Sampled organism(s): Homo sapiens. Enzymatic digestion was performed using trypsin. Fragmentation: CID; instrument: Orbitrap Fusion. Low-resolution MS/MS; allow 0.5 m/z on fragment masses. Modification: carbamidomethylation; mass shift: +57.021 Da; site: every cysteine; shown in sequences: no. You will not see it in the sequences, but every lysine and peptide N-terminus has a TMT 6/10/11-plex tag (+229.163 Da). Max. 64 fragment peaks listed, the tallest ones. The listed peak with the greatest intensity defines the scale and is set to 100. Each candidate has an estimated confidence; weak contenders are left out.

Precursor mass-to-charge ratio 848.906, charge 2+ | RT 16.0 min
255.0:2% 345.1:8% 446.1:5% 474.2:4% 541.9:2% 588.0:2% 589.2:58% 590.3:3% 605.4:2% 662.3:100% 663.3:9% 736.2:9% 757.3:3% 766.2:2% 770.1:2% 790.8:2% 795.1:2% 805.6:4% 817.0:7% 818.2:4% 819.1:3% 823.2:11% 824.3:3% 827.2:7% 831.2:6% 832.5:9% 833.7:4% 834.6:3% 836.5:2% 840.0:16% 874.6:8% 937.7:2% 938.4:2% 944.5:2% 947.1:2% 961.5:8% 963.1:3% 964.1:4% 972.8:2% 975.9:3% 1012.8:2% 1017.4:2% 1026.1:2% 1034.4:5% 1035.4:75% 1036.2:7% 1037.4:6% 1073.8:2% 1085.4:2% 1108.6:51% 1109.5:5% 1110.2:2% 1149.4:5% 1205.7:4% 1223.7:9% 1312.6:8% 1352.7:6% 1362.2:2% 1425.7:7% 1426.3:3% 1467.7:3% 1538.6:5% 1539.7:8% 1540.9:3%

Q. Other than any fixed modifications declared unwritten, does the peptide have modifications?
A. No.

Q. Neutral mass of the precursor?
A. The neutral mass is 1695.797 Da, from (m/z − 1.00728) × 2.

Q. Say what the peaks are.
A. 345.1: b1, 446.1: a2, 474.2: b2, 589.2: b3, 590.3: b3 isotope, 605.4: y5, 662.3: y6, 663.3: y6 isotope, 736.2: b4, 823.2: b5, 824.3: b5 isotope, 840.0: precursor-H2O++, 874.6: y8, 944.5: y9-NH3, 961.5: y9, 1017.4: b7-H2O, 1035.4: b7, 1036.2: b7 isotope, 1108.6: y10, 1109.5: y10 isotope, 1149.4: b9, 1205.7: y11-H2O, 1223.7: y11, 1312.6: b10, 1352.7: y12, 1425.7: b11

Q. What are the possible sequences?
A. DEDFSPDGGYIPR - firm

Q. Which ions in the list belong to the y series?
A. y5, y6, y8, y9, y10, y11 and y12.

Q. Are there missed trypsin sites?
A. Missed sites: 0.

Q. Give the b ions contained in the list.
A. b1, b2, b3, b4, b5, b7, b9, b10 and b11.

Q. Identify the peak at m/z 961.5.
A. You are looking at y9 at m/z 961.5, which corresponds to the last 9 residues (SPDGGYIPR), charge 1+.